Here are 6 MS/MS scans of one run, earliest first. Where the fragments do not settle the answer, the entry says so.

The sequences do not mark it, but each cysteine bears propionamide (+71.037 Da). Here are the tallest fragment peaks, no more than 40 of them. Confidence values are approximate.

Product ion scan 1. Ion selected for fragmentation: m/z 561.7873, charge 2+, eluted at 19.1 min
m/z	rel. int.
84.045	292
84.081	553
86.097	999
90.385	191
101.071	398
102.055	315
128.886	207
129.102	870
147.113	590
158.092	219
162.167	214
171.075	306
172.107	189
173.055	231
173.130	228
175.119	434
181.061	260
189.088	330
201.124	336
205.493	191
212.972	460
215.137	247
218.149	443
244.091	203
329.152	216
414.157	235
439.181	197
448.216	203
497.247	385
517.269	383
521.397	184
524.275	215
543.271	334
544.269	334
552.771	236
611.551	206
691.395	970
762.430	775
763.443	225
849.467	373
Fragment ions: {"84.081": "Imm-K-17", "86.097": "Imm-L/I", "129.102": "y1-18", "147.113": "y1", "173.055": "b2", "201.124": "y2-17", "218.149": "y2", "414.157": "b5-18", "524.275": "y11-18^2", "552.771": "parent-18^2", "691.395": "y7", "762.430": "y8", "849.467": "y9"}
Best candidate: GDTSASTTALAK 0.90
Mods: none; Molecular formula: C45H79N13O20; Order not shown by the fragments: G1-D2, S6-L10

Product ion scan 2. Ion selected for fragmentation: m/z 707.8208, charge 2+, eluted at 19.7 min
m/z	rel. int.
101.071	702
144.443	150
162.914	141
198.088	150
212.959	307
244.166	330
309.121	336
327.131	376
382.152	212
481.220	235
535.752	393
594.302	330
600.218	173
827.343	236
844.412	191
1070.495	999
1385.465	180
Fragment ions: {"101.071": "Imm-Q", "244.166": "y2", "327.131": "b3-18", "535.752": "y9^2", "600.218": "internal PEDEE", "844.412": "y7", "1070.495": "y9"}
Best candidate: ESQPEDEEVQPK 0.90
Mods: none; Molecular formula: C58H91N15O26; Order not shown by the fragments: E1-Q3, P4-E5, D6-Q10, P11-K12

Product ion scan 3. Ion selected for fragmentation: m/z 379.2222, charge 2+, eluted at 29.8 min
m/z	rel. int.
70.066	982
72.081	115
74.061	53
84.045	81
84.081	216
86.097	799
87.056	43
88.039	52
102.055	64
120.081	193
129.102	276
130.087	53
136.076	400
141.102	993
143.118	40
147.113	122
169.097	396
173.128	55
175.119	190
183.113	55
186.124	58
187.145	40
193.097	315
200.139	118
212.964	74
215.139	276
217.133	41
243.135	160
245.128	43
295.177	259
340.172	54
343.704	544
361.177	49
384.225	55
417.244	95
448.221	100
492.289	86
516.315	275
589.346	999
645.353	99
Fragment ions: {"70.066": "Imm-P", "72.081": "Imm-V", "120.081": "Imm-F", "141.102": "a2", "169.097": "b2", "175.119": "y1", "217.133": "internal PF-28", "245.128": "internal PF", "295.177": "y5^2", "343.704": "y6^2", "492.289": "y4", "589.346": "y5"}
Best candidate: APPFVAR 0.55

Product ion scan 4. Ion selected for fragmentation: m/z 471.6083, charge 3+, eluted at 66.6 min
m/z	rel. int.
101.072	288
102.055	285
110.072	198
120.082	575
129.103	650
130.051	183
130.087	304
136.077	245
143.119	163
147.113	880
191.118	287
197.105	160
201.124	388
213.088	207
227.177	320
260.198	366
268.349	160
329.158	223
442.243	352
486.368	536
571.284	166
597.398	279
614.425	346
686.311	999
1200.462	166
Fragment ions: -
Best candidate: unidentified

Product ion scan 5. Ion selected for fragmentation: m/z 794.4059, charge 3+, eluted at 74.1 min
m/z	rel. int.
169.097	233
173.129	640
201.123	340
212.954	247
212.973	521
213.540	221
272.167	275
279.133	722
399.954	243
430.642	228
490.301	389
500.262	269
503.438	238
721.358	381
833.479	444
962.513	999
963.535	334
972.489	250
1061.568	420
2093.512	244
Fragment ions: {"169.097": "internal PA", "173.129": "a2", "201.123": "b2", "490.301": "y4", "500.262": "b5-18", "833.479": "y7", "962.513": "y8", "1061.568": "y9"}
Best candidate: TVM(ox)VANVGPASYNVEETLTTLR 0.60

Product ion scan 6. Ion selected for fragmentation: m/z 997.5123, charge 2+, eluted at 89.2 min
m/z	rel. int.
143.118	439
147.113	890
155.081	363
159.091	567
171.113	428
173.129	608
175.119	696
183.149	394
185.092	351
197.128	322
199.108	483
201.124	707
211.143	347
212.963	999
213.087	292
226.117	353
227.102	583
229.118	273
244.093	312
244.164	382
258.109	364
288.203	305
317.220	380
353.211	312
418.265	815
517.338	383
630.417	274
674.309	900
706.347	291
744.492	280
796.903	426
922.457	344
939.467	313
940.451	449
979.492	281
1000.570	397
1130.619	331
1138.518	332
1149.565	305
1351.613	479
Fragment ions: -
Best candidate: unidentified
Part of the spectrum fits: QFAAIHAEAPEFVEMSVEQEILVTGIK, 3+, precursor 996.18. Ions: y1 147.113, y3 317.220, y4 418.265, y5 517.338, y6 630.417, b9 939.467

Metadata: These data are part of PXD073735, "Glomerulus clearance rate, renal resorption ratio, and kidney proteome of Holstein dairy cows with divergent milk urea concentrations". In terms of species, the sample is from Bos taurus. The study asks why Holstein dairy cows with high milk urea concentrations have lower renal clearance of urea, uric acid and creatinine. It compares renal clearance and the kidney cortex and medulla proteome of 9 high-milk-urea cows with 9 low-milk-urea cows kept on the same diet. Sample details: strain: German Holstein; material: kidney cortex and medulla; medium: total mixed ration, 15% crude protein. Digestion was done with trypsin. Run on Q Exactive HF.